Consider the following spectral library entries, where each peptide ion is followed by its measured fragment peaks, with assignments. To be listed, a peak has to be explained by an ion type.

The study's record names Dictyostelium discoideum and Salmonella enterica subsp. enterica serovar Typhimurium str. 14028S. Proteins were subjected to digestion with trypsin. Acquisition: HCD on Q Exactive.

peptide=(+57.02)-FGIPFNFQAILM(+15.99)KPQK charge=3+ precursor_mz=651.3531
120.081 36 immonium F
129.102 9 y1-H2O
130.085 3 y1-NH3
147.112 9 y1
177.102 54 a1
217.133 17 int. PF-CO
226.117 7 int. PQ
234.122 14 a2
245.128 10 int. PF
261.124 4 int. LM(+15.99)
262.117 100 b2
276.133 7 int. FQ
359.170 23 int. PFN
372.222 23 y3
375.201 11 b3
461.211 3 int. NFQA
500.315 6 y4
506.235 7 int. PFNF
647.349 9 y5
667.364 3 y11^2+
696.437 3 y6-CH4SO
705.327 8 int. PFNFQA
757.421 8 y13-CH4SO^2+
757.928 8 y13-CH4SO^2+ isotope
760.438 11 y6
780.906 3 y13-NH3^2+
781.407 4 y13-NH3^2+ isotope
789.425 19 y13^2+
809.521 3 y7-CH4SO
873.511 7 y7
874.483 14 y15^2+
944.545 7 y8
1072.599 4 y9
Confidence: 0.85

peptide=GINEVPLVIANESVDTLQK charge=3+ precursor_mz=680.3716
102.055 9 immonium E
129.102 16 y1-H2O
130.086 11 y1-NH3
143.117 100 a2
147.112 18 y1
157.133 16 int. IA-CO
171.112 23 b2
183.148 34 int. PL-CO
185.128 10 int. IA
185.164 11 int. LV-CO
186.086 11 int. AN
187.143 40 int. TL-CO
211.143 66 int. PL
213.158 9 int. LV
215.138 15 int. TL
216.097 16 int. NE-CO
226.081 19 int. NE-H2O
228.134 9 int. IN
242.148 13 int. LQ
244.092 72 int. NE
257.160 9 a3
258.143 16 y2-NH3
275.169 19 y2
285.155 24 b3
310.211 59 int. VPL
325.151 8 int. NEV-H2O
343.160 38 int. NEV
386.204 8 a4
388.256 12 y3
414.196 26 b4
423.294 14 int. PLVI
485.271 12 a5
489.301 27 y4
494.330 9 int. PLVIA
496.238 7 b5-NH3
513.264 19 b5
604.328 33 y5
703.396 19 y6
723.399 17 b7
790.425 50 y7
822.473 22 b8
919.468 18 y8
1033.513 33 y9
1087.527 12 y10-NH3
1104.546 30 y10
1217.632 18 y11
Confidence: 0.99